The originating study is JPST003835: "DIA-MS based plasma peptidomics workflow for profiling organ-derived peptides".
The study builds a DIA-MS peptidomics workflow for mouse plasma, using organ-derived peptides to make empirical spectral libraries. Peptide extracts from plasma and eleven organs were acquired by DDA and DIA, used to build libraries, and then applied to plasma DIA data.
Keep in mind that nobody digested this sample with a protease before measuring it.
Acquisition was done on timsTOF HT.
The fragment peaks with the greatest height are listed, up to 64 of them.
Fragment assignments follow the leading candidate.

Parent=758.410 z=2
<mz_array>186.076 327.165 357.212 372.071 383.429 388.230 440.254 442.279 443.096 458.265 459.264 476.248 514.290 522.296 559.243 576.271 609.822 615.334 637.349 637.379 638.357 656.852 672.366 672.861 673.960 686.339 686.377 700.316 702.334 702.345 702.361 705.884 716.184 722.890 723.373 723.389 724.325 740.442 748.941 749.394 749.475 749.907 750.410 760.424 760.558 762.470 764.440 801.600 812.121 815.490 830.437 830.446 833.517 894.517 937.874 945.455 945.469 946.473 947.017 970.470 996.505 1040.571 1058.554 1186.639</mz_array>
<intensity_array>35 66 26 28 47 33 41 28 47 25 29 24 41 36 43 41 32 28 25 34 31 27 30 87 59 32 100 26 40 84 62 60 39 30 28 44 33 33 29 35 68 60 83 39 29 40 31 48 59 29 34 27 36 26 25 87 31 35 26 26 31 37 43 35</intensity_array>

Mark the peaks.
476.248 → y4
702.345 → y6 +PE
830.437 → y7 +K
945.469 → y8 +D
1058.554 → y9 +L
672.366 → y12 2+ +ATI
722.890 → y13 2+ +T
458.265 → b5
686.377 → b7 +LD
1040.571 → b10 +KPE
705.884 → b13 2+ +DRV
327.165 → b4-H2O
440.254 → b5-H2O
357.212 → internal-LDK
723.389 → y13 2+ isotope
946.473 → y8 isotope

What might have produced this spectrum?
ATATILDKPEDRVS
Est. probability: 99%

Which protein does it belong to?
D-dopachrome decarboxylase (Ddt, O35215), residues 26 to 39.

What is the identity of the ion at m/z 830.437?
m/z 830.437 is labelled y7, which refers to the last 7 residues (KPEDRVS), charge 1+.